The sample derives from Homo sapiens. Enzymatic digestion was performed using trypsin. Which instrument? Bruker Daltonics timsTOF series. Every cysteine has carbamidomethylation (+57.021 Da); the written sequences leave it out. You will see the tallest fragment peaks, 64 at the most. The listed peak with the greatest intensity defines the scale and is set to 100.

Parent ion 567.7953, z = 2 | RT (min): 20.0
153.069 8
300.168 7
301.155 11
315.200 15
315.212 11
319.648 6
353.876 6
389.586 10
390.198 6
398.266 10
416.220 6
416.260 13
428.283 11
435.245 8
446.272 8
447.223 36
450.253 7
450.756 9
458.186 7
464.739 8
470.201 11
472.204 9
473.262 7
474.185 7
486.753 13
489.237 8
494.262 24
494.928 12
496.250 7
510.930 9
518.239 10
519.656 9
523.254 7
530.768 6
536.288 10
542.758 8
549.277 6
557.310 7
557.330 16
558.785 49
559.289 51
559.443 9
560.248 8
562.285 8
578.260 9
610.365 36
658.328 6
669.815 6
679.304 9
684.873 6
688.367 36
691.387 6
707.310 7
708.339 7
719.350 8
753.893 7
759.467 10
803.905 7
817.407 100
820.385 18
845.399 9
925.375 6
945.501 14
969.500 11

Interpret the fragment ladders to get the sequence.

Precursor m/z = 567.7953, charge = 2+, neutral mass = 1133.576 Da.

Reading from the C-terminal end, the y series starts at water plus a proton (19.018):
y 315.200: +296.182 = an unread stretch
y 428.283: +113.083 = L/I
y 557.330: +129.047 = E
y 688.367: +131.037 = M
y 817.407: +129.040 = E
y 945.501: +128.094 = K
MH+ minus the last y ion: 189.08 = F with the terminal +42.01

The b series is read from the N-terminus and starts from a proton (1.007):
b 447.223: +446.216 = an unread stretch
b 578.260: +131.037 = M
b 707.310: +129.050 = E
b 820.385: +113.075 = L/I
Taking water and the last b ion from MH+ leaves 296.19 = an unread stretch

That gives [Acetyl]-FKEMEL<296.182>; these steps do not settle the rest. L stands for leucine or isoleucine, which have the same mass.

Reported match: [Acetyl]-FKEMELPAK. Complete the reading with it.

PAK weighs 296.185, for the gap of 296.182.
The peptide's calculated mass is 1133.579 Da.

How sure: 0.90
Matched peaks:
- 315.200: y3+ +PAK
- 428.283: y4+ +L
- 557.330: y5+ +E
- 688.367: y6+ +M
- 817.407: y7+ +E
- 945.501: y8+ +K
- 473.262: y8++
- 447.223: b3+ +[Acetyl]-FKE
- 578.260: b4+ +M
- 707.310: b5+ +E
- 820.385: b6+ +L
- 464.739: y8-NH3++
- 300.168: b2-H2O+
- 301.155: b2-NH3+
- 560.248: b4-H2O+
- 679.304: a5+
- 558.785: precursor-H2O++
- 559.289: precursor-NH3++